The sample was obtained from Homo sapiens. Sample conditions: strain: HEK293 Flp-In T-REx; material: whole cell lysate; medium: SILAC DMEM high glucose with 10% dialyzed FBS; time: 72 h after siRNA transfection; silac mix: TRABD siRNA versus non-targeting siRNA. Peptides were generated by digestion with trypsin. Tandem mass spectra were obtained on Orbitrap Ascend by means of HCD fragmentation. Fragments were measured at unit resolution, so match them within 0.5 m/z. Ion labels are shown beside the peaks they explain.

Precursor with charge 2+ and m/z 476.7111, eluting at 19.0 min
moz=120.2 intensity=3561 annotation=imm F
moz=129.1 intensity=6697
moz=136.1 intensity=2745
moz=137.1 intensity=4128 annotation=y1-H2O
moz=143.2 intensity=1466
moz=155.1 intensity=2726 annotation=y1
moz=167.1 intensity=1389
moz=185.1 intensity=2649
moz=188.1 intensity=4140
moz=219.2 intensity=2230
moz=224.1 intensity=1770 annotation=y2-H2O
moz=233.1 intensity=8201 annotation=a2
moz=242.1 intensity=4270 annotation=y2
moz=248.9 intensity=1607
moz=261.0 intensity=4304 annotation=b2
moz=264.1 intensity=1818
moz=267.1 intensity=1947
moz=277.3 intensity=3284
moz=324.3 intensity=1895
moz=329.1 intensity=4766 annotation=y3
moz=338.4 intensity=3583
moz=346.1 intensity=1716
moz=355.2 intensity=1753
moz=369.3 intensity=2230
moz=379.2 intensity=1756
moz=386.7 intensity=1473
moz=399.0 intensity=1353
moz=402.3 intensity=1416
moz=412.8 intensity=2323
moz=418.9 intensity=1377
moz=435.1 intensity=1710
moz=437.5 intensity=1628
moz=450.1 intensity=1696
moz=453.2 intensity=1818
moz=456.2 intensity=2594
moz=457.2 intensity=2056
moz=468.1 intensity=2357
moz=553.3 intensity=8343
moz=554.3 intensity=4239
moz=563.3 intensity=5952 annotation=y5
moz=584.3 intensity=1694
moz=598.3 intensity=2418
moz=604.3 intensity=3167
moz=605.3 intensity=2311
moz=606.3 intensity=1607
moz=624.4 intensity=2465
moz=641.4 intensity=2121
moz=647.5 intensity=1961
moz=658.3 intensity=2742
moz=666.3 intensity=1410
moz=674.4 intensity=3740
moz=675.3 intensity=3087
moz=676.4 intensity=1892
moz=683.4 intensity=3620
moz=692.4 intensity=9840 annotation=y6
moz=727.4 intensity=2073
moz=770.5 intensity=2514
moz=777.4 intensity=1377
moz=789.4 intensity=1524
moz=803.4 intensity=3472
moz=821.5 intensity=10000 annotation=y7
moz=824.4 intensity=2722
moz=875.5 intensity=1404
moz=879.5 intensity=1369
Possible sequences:
1. MEESFSSK(+8): firm
PTMs: a heavy SILAC label on K8 | Molecular formula: C33[13C]6H61N7[15N]2O16S | Theoretical neutral mass: 951.4099 Da | Precursor error: -2.4 ppm | Bond coverage: 6 of 7 | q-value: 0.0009 | Protein match: Lamina-associated polypeptide 2, isoforms beta/gamma (TMPO, P42167) | Protein positions: 382-389 | Taxon: Homo sapiens | Observed mass: 951.408 Da